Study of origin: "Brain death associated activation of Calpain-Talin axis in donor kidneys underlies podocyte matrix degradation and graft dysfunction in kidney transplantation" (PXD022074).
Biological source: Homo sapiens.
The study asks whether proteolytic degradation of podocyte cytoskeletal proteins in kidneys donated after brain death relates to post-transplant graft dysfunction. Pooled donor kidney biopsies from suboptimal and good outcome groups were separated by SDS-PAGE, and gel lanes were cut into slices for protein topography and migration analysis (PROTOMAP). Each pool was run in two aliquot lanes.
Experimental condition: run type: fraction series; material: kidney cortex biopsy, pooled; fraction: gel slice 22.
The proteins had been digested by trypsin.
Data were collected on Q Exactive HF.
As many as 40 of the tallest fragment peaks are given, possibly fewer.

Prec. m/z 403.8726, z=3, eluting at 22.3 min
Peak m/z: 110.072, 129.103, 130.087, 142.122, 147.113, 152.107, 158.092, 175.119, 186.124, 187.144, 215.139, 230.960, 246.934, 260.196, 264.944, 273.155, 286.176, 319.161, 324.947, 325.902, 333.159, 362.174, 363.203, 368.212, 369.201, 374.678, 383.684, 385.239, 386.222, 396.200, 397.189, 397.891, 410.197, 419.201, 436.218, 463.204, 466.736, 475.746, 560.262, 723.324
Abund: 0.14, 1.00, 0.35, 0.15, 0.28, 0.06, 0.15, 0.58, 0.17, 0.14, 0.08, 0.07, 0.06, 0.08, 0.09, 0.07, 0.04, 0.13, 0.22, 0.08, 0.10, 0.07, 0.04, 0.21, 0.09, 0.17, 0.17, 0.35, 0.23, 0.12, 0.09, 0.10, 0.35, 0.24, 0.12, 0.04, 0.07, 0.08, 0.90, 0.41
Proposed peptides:
* LTSGKYPQC[Carbamidomethyl]R | 99%
Formula: C51H84N16O16S; Mass error: -1.0 ppm; Bonds covered: 5 of 9; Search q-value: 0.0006; Organism: Homo sapiens; Precursor neutral mass: 1208.596 Da
Fragment assignments:
- 560.262: y4
- 175.119: y1
- 723.324: y5
- 158.092: y1-NH3
- 187.144: a2
- 436.218: internal SGKY
- 215.139: b2
- 273.155: internal SGK
- 463.204: y3